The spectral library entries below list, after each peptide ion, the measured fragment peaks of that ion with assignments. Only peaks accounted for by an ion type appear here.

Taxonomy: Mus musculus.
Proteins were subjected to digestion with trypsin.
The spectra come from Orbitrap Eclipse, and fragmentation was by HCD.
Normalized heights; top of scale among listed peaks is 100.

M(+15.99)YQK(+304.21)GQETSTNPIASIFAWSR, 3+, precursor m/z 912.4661
mz 136.076 h 6 ann Y immonium
mz 159.092 h 5 ann W immonium
mz 175.119 h 7 ann y1
mz 183.149 h 11 ann PI-CO internal
mz 186.088 h 4 ann GQ internal
mz 211.145 h 3 ann PI internal
mz 219.113 h 10 ann FA internal
mz 282.182 h 7 ann PIA internal
mz 283.112 h 18 ann a2
mz 305.215 h 21 ann whole tag
mz 311.107 h 7 ann b2
mz 375.167 h 8 ann b3-CH4SO
mz 431.204 h 6 ann y3-NH3
mz 439.164 h 7 ann b3
mz 448.232 h 6 ann y3
mz 519.269 h 7 ann y4
mz 561.368 h 8 ann QK(+304.21) internal
mz 618.390 h 13 ann QK(+304.21)G internal
mz 634.820 h 6 ann b8-H2O++
mz 666.337 h 24 ann y5
mz 746.449 h 5 ann QK(+304.21)GQ internal
mz 747.433 h 5 ann K(+304.21)GQE internal
mz 779.420 h 8 ann y6
mz 866.452 h 25 ann y7
mz 871.471 h 5 ann b4
mz 937.490 h 54 ann y8
mz 992.547 h 6 ann b6-CH4SO
mz 1050.575 h 18 ann y9
mz 1147.626 h 100 ann y10
mz 1261.667 h 27 ann y11
mz 1362.714 h 13 ann y12
mz 1363.720 h 15 ann y12 13C
mz 1449.750 h 14 ann y13
mz 1450.751 h 16 ann y13 13C
mz 1550.795 h 14 ann y14
mz 1661.831 h 5 ann y15-H2O
mz 1679.839 h 10 ann y15
Probability correct: 99%